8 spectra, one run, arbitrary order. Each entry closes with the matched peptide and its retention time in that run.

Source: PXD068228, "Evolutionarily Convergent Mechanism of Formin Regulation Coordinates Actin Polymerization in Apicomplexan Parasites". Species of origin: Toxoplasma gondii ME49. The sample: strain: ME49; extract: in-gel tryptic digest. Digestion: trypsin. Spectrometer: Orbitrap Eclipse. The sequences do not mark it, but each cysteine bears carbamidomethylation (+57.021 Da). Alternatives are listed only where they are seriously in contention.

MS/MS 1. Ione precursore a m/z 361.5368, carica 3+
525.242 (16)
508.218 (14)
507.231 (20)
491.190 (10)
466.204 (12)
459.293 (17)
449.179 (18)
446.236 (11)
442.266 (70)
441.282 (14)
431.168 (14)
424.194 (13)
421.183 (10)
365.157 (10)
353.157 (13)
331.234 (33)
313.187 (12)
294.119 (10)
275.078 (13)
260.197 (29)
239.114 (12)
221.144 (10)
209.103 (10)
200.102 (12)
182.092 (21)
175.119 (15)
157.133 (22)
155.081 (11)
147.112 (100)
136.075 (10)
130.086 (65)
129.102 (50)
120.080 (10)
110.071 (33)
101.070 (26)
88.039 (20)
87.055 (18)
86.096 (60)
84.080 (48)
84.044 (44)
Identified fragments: {"147.112": "y1+", "260.197": "y2+", "331.234": "y3+", "459.293": "y4+", "353.157": "b3+", "424.194": "b4+", "525.242": "b5+", "129.102": "y1-H2O+", "130.086": "y1-NH3+", "441.282": "y4-H2O+", "442.266": "y4-NH3+", "507.231": "b5-H2O+", "508.218": "b5-NH3+", "87.055": "a1+", "200.102": "int QA", "209.103": "int HA", "239.114": "int TH", "313.187": "int QAI", "84.044": "immonium Q-NH3", "84.080": "immonium K-NH3", "86.096": "immonium L/I", "101.070": "immonium Q", "110.071": "immonium H"}
Putative IDs:
- NTHATVQAIK, probability 99%
Recorded at 13.5 min

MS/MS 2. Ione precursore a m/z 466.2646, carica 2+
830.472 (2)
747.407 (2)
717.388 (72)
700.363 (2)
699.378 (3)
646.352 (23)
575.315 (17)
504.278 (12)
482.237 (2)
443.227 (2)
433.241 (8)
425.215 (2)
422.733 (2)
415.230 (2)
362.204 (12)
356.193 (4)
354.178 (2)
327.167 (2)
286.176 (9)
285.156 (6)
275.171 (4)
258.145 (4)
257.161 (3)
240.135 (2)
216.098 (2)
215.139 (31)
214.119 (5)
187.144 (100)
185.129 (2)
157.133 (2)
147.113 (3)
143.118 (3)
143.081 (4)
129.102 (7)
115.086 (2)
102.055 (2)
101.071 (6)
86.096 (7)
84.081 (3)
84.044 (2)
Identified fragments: {"147.113": "y1+", "275.171": "y2+", "362.204": "y3+", "433.241": "y4+", "504.278": "y5+", "575.315": "y6+", "646.352": "y7+", "717.388": "y8+", "830.472": "y9+", "215.139": "b2+", "286.176": "b3+", "129.102": "y1-H2O+", "257.161": "y2-H2O+", "258.145": "y2-NH3+", "415.230": "y4-H2O+", "699.378": "y8-H2O+", "700.363": "y8-NH3+", "187.144": "a2+", "115.086": "int AA-CO", "143.081": "int AA", "157.133": "int LA-CO", "185.129": "int LA", "214.119": "int AAA", "216.098": "int SQ", "285.156": "int AAAA", "84.044": "immonium Q-NH3", "84.081": "immonium K-NH3", "86.096": "immonium L/I", "101.071": "immonium Q"}
Putative IDs:
- TLAAAAASQK, probability 99%
Recorded at 14.3 min

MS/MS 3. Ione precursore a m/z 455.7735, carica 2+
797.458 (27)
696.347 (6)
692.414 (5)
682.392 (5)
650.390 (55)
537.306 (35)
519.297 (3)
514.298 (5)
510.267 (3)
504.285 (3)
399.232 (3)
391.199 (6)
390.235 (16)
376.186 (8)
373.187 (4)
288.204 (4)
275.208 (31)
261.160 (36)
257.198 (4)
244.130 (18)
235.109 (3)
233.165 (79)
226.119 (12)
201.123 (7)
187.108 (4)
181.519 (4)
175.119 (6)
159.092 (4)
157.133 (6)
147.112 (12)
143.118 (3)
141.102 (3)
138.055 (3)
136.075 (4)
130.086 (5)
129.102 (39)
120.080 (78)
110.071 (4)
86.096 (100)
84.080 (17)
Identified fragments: {"147.112": "y1+", "275.208": "y2+", "390.235": "y3+", "537.306": "y4+", "650.390": "y5+", "797.458": "y6+", "399.232": "y6++", "261.160": "b2+", "129.102": "y1-H2O+", "130.086": "y1-NH3+", "257.198": "y2-H2O+", "519.297": "y4-H2O+", "233.165": "a2+", "244.130": "int DK", "376.186": "int IFD", "391.199": "int FDK", "504.285": "int IFDK", "84.080": "immonium K-NH3", "86.096": "immonium L/I", "120.080": "immonium F"}
Putative IDs:
- LFIFDKK, probability 99%
Recorded at 48.8 min

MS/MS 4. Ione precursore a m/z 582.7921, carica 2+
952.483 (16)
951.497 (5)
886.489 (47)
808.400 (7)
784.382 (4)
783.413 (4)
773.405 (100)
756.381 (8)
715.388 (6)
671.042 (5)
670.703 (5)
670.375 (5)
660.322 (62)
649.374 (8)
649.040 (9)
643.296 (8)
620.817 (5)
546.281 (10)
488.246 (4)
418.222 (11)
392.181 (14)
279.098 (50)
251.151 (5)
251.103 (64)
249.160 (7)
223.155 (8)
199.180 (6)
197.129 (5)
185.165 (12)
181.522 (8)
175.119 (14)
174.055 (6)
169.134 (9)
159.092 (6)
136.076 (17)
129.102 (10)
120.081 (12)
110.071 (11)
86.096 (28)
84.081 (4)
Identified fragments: {"175.119": "y1+", "418.222": "y3+", "546.281": "y4+", "660.322": "y5+", "773.405": "y6+", "886.489": "y7+", "279.098": "b2+", "392.181": "b3+", "643.296": "y5-NH3+", "756.381": "y6-NH3+", "251.103": "a2+", "86.096": "immonium L/I", "136.076": "immonium Y", "159.092": "immonium W"}
Putative IDs:
- DYILNQGWR, probability 99%
Recorded at 66.4 min

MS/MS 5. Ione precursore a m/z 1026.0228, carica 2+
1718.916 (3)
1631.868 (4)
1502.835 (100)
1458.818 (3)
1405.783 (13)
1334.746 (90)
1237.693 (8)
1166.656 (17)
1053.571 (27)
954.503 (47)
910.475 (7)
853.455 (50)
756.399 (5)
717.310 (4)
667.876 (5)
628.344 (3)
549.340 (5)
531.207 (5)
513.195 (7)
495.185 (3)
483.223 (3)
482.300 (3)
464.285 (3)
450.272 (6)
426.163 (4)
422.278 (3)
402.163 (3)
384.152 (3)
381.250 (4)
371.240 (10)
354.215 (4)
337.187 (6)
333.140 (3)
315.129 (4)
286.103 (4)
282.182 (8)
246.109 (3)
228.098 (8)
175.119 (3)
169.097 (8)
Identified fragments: {"175.119": "y1+", "371.240": "y3+", "628.344": "y6+", "756.399": "y8+", "853.455": "y9+", "954.503": "y10+", "1053.571": "y11+", "1166.656": "y12+", "1237.693": "y13+", "1334.746": "y14+", "667.876": "y14++", "1405.783": "y15+", "1502.835": "y16+", "1631.868": "y17+", "1718.916": "y18+", "246.109": "b3+", "333.140": "b4+", "717.310": "b8+", "354.215": "y3-NH3+", "228.098": "b3-H2O+", "315.129": "b4-H2O+", "402.163": "b5-H2O+", "531.207": "b6-H2O+", "169.097": "int PA", "282.182": "int PAL", "337.187": "int PAPA", "381.250": "int PALV", "450.272": "int PAPAL", "482.300": "int PALVT", "483.223": "int PGAAGE", "549.340": "int PAPALV"}
Putative IDs:
- SSASSEPAPALVTPGAAGEPVR, probability 99%
Recorded at 59.3 min

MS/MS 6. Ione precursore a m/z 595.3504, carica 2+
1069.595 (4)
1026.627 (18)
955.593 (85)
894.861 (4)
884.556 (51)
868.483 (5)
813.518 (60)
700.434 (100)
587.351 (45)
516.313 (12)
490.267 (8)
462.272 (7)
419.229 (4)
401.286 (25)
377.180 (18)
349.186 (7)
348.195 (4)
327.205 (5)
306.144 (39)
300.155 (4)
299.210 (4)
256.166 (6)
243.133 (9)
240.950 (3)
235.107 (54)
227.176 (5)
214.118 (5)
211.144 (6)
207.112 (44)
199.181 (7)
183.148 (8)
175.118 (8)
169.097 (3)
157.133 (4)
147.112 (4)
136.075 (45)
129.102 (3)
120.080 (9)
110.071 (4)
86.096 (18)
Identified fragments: {"175.118": "y1+", "401.286": "y3+", "516.313": "y4+", "587.351": "y5+", "700.434": "y6+", "813.518": "y7+", "884.556": "y8+", "955.593": "y9+", "1026.627": "y10+", "235.107": "b2+", "306.144": "b3+", "377.180": "b4+", "490.267": "b5+", "207.112": "a2+", "349.186": "a4+", "462.272": "a5+", "199.181": "int IL-CO", "214.118": "int AAA", "227.176": "int IL", "256.166": "int AAI", "300.155": "int LAD", "86.096": "immonium L/I", "136.075": "immonium Y"}
Putative IDs:
- YAAAILADLLR, probability 99%
Recorded at 98.4 min

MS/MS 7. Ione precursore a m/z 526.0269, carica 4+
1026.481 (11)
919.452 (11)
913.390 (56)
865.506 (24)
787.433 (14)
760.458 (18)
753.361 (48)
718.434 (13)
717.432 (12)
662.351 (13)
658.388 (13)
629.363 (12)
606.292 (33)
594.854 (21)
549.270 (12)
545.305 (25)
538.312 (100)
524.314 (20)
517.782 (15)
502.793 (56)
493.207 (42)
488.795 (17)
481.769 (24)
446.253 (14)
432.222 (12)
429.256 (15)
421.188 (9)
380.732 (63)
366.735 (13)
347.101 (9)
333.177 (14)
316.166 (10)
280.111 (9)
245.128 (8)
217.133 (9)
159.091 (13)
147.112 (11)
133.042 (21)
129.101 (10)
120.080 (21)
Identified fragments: {"147.112": "y1+", "333.177": "y3+", "493.207": "y4+", "606.292": "y5+", "753.361": "y6+", "913.390": "y7+", "1026.481": "y8+", "760.458": "b7+", "380.732": "b7++", "429.256": "b8++", "502.793": "b9++", "538.312": "b10++", "594.854": "b11++", "129.101": "y1-H2O+", "629.363": "b6-H2O+", "217.133": "int PF-CO", "245.128": "int PF", "316.166": "int PFA", "347.101": "int CGE", "421.188": "int LCF", "120.080": "immonium F", "133.042": "immonium C(cam)"}
Putative IDs:
- RKPHGALPFALCFICGEK, probability 99%
Recorded at 72.0 min

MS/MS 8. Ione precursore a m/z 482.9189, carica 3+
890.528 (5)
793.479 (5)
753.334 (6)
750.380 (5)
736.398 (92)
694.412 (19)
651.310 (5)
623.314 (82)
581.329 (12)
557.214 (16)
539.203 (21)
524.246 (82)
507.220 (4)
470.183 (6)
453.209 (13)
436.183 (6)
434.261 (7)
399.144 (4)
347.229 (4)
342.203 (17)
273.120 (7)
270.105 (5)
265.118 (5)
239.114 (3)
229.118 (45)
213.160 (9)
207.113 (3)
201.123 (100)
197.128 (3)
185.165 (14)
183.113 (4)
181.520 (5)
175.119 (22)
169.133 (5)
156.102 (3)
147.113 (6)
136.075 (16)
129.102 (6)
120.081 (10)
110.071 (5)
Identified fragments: {"147.113": "y1+", "347.229": "y3+", "434.261": "y4+", "581.329": "y5+", "694.412": "y6+", "793.479": "y7+", "890.528": "y8+", "239.114": "b2+", "399.144": "b3+", "470.183": "b4+", "557.214": "b5+", "753.334": "b7+", "129.102": "y1-H2O+", "539.203": "b5-H2O+", "270.105": "b5-H2O++", "110.071": "immonium H", "120.081": "immonium F"}
Putative IDs:
- HTCASPVLFSSLK, probability 99%
Probable second peptide in the scan: DILVAYDR [z=2] - y1+ 175.119, b2+ 229.118, b3+ 342.203, y3+ 453.209, y4+ 524.246, y5+ 623.314, y6+ 736.398
Recorded at 53.4 min